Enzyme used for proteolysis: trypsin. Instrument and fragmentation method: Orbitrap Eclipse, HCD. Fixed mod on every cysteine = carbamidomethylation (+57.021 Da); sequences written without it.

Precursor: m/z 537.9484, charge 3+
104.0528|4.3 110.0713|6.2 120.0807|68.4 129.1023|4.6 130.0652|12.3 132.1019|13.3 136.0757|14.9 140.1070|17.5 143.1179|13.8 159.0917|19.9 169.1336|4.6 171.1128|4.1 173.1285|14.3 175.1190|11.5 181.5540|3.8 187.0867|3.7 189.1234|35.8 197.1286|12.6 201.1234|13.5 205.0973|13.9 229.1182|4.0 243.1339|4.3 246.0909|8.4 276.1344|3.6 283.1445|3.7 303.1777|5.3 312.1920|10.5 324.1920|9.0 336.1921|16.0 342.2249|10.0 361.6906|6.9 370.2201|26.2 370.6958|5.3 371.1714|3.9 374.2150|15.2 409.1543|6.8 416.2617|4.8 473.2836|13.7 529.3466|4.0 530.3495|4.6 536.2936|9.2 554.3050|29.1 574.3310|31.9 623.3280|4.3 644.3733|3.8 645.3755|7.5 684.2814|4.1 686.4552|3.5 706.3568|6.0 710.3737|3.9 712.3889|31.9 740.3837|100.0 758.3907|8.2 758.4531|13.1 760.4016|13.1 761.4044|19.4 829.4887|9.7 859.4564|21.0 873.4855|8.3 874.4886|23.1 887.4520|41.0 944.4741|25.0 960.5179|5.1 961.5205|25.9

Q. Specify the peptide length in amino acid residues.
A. Residue count: 13.

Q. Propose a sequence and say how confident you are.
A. MNYFQVAK(+56.03)TVAQR 90%

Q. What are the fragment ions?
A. M immonium = 104.0528 | F immonium = 120.0807 | Y immonium = 136.0757 | y1 = 175.1190 | b2 = 246.0909 | y2 = 303.1777 | y3 = 374.2150 | b3 = 409.1543 | y4 = 473.2836 | y5 = 574.3310 | b5 = 684.2814 | y6 = 758.4531 | y7 = 829.4887

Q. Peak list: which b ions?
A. b2, b3 and b5.

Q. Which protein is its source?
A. Ubiquitin carboxyl-terminal hydrolase 7 (USP7, Q93009, Homo sapiens), residues 817 to 829.